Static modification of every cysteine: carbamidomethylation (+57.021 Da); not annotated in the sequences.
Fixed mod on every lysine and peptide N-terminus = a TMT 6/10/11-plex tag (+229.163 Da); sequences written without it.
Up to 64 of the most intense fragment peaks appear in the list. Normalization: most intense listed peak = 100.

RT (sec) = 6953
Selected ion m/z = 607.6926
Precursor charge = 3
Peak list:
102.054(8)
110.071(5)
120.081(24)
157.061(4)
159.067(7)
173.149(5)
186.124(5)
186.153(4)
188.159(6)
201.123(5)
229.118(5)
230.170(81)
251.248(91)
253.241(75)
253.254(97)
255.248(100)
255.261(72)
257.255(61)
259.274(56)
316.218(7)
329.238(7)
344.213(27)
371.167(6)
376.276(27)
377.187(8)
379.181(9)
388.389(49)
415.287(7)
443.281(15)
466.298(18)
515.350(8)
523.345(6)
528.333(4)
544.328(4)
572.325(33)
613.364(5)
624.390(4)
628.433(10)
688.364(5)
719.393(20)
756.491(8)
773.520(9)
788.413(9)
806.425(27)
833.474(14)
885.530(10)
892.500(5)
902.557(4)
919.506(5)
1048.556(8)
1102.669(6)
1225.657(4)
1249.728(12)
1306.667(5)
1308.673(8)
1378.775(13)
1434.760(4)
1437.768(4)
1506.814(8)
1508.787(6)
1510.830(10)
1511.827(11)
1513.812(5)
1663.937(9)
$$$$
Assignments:
m/z 376.276: y(1)
m/z 773.520: y(4)
m/z 902.557: y(5)
m/z 1102.669: y(7)
m/z 1378.775: y(9)
m/z 344.213: b(1)
m/z 443.281: b(2)
m/z 572.325: b(3)
m/z 719.393: b(4)
m/z 806.425: b(5)
m/z 919.506: b(6)
m/z 1048.556: b(7)
m/z 515.350: y(2)-NH3
m/z 628.433: y(3)-NH3
m/z 756.491: y(4)-NH3
m/z 885.530: y(5)-NH3
m/z 788.413: b(5)-H2O
m/z 316.218: a(1)
m/z 415.287: a(2)
m/z 544.328: a(3)
m/z 102.054: immonium E
m/z 120.081: immonium F
m/z 230.170: whole tag
Assignment: NVEFSIEQLRK (secure, 99%)
PTMs: only the fixed ones; Chemical formula: C76[13C]8H139N19[15N]2O23; Error: -0.1 ppm; Cleavages seen: 8 of 10; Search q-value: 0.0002; Protein's organism: Mytilus galloprovincialis; Neutral mass: 1820.056 Da

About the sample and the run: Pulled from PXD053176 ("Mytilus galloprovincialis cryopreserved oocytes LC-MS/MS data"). Species of origin: Mytilus galloprovincialis. Experimental condition: material: oocytes; multiplexed conditions: seawater control, DMSO 1.5 M, ethylene glycol 1.5 M, each cryoprotectant with flash freezing or monitored slow freezing; fraction: 6. Digestion enzyme: trypsin. Note that the instrument was LTQ Orbitrap Elite.